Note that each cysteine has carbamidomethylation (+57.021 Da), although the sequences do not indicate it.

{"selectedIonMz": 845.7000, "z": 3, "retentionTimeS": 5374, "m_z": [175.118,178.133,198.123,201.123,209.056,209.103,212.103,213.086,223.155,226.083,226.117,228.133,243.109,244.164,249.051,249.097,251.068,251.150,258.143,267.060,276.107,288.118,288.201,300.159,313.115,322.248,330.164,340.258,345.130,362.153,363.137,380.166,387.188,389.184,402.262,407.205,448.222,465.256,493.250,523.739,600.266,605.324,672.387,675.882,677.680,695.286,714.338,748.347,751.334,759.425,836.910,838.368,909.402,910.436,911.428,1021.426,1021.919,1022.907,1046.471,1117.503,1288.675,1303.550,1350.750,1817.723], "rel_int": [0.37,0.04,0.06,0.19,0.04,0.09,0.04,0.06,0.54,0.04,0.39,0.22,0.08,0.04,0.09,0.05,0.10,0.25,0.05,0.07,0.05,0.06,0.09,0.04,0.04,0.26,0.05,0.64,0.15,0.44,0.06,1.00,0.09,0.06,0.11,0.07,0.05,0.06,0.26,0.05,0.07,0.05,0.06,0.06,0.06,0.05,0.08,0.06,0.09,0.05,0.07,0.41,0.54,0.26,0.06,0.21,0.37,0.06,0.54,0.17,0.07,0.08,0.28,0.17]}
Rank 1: QHIPQYCGSCWAHASTSAMADR isolated at M+1 90%
PTMs: only the fixed ones
Elemental formula: C105H156N34O34S3
Backbone bonds with an ion: 7 of 21
Stretches of unproven order: Q1-W11, T16-A18, M19-D21
Fragment assignments: y1 at 175.118, b2-NH3 at 249.097, y10(2+) at 523.739, y7 at 751.334, y8 at 838.368, y9 at 909.402, b18(2+) at 1021.919, y10 at 1046.471, y11 at 1117.503

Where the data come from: Sample: Homo sapiens. Sample conditions: material: colon mucosa biopsy (sigmoid); clinical group: ulcerative colitis (non-inflamed tissue); method: nanoLC C18, Q Exactive Plus, positive DDA, label-free. For these spectra the fragmentation method was HCD.